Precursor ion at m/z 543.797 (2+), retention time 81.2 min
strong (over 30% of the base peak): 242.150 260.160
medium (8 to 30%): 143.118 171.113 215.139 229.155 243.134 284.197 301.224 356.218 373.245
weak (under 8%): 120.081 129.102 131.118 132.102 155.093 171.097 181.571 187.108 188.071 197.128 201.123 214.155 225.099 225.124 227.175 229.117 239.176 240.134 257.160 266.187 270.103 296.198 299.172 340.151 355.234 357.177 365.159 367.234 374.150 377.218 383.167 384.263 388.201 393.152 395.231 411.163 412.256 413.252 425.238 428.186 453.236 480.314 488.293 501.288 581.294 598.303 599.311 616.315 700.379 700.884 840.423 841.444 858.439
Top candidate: EIDLQKMPL
Confidence in the match: 98%
Modifications: none | Monoisotopic mass: 1085.5791 Da | Cleavages seen: 4 of 8 | From protein: Poly [ADP-ribose] polymerase 1 (PARP1, P09874) | Species: Homo sapiens | Precursor neutral mass: 1085.579 Da
Peaks accounted for:
243.134  b2+
229.155  y2+
215.139  a2+
225.124  b2-H2O+
858.439  b7+
840.423  b7-H2O+
501.288  int LQKM
340.151  b3-H2O+
388.201  int QKM
357.177  int DLQ
581.294  b5-H2O+
132.102  y1+
453.236  b4-H2O+
488.293  y4+

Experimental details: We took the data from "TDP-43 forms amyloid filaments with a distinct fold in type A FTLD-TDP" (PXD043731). The sample was obtained from Homo sapiens. Sarkosyl-insoluble, pronase-treated TDP-43 filaments dissolved in HFIP, reduced, alkylated, chymotrypsin-digested, STAGE-tip fractionated; nanoLC C18 (HSS T3) on Orbitrap Eclipse, DDA HCD MS2. The enzyme used for digestion was chymotrypsin. Instrument: Orbitrap Eclipse (fragmentation by HCD).